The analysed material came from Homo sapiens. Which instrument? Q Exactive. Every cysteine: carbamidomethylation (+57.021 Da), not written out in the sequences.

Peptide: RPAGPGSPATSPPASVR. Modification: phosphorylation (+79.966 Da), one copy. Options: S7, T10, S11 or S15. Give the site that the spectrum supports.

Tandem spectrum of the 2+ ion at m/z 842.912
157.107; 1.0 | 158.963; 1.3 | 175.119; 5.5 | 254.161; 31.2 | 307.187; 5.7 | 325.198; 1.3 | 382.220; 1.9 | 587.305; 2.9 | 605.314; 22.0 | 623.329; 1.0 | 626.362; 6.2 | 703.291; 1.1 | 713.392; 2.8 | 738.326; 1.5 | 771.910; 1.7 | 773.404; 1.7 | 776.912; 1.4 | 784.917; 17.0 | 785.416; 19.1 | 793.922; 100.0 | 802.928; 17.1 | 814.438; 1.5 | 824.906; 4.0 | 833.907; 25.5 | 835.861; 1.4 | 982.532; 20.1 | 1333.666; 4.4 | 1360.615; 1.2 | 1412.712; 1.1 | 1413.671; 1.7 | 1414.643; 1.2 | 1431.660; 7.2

The residue carrying it is S7: RPAGPGS[+79.9663]PATSPPASVR. With the modification on S7 there is a fit to b7 at 703.291, y8 at 814.438 and y10 at 982.532; with it on T10 there is not. For y7 at 713.392, y8 at 814.438 and y10 at 982.532, S7 gives a match and placement on S11 gives none. There is a fit between y6 at 626.362, y7 at 713.392 and y10 at 982.532 and S7, and none between y6 at 626.362, y7 at 713.392 and y10 at 982.532 and S15.

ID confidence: 0.99
Labelled peaks: 793.922 [p-H3PO4^2], 254.161 [b2], 833.907 [p-H2O^2], 605.314 [b7-H3PO4], 982.532 [y10], 1431.660 [y15], 626.362 [y6], 307.187 [b3-H2O], 175.119 [y1], 713.392 [y7], 382.220 [b4], 773.404 [b9-H3PO4], 814.438 [y8], 325.198 [b3], 1414.643 [y15-NH3], 1360.615 [y14], 1412.712 [b16-H3PO4], 703.291 [b7], 157.107 [y1-H2O]